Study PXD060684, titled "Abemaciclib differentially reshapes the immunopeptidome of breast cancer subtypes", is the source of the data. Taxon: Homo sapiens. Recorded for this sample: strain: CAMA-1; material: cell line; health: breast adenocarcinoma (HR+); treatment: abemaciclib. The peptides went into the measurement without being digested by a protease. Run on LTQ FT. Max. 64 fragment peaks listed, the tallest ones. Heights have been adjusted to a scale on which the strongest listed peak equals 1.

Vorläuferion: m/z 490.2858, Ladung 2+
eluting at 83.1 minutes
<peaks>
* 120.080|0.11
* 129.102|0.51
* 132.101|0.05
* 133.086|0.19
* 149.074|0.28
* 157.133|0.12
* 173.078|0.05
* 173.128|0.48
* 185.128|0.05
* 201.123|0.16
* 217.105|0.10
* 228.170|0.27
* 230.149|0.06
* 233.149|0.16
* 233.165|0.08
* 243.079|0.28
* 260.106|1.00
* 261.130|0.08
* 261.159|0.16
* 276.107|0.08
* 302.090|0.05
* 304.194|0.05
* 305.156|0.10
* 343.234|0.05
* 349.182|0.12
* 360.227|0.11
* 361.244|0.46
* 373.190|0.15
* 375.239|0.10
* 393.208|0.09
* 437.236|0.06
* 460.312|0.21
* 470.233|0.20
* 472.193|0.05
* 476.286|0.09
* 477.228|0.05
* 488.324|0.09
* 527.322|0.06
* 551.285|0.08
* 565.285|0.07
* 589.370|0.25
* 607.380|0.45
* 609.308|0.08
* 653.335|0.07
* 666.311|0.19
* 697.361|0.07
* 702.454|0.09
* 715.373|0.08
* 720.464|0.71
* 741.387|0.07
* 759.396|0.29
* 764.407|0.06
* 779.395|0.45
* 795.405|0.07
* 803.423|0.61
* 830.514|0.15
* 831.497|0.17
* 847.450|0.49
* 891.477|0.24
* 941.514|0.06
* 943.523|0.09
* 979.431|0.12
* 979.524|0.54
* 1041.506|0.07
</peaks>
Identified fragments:
F immonium 120.080
y1 132.101
y2 233.149
b2-NH3 243.079
b2 260.106
y5++ 304.194
y3-H2O 343.234
internal-IFV 360.227
y3 361.244
b3 373.190
internal-FVK 375.239
y4 460.312
internal-FVKT 476.286
internal-IFVK 488.324
y5-H2O 589.370
y5 607.380
y6-H2O 702.454
y6 720.464
y7-H2O 830.514
y7-NH3 831.497
Best match: MQIFVKTL [almost certain, 99%]
Molecular formula: C46H78N10O11S; Calculated mass: 978.5572 Da; Cleavages seen: 6 of 7; Stretches of unproven order: M1-Q2